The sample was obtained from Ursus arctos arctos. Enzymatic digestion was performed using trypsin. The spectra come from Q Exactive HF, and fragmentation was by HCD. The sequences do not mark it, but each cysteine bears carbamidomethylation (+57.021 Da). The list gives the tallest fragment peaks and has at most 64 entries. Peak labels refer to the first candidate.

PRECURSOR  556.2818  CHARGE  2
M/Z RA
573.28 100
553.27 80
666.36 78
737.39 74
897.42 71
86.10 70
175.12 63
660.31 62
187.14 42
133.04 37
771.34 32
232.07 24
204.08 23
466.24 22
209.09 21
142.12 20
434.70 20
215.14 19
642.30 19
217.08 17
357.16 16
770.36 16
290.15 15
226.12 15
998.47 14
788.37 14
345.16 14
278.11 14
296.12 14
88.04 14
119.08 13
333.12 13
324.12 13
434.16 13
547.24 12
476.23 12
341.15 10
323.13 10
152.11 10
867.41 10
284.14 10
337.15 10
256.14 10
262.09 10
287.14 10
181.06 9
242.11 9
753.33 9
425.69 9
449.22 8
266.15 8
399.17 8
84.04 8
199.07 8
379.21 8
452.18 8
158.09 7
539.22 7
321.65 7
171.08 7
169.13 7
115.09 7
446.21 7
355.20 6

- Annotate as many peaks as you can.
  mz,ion
175.12,y1 +R
379.21,y3 +GF
466.24,y4 +S
553.27,y5 +S
666.36,y6 +L
737.39,y7 +A
897.42,y8 +C
449.22,y8²⁺
998.47,y9 +T
215.14,b2 +LT
446.21,b4 +CA
158.09,y1-NH3
357.16,b3-H2O
187.14,a2
204.08,internal CA-CO
232.07,internal CA
262.09,internal TC
333.12,internal TCA
345.16,internal CAL
86.10,L/I immonium
133.04,C(cam) immonium

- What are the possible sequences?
  LTCALSSGFR [confident, 99%]

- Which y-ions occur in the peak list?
  y1, y3, y4, y5, y6, y7, y8 and y9.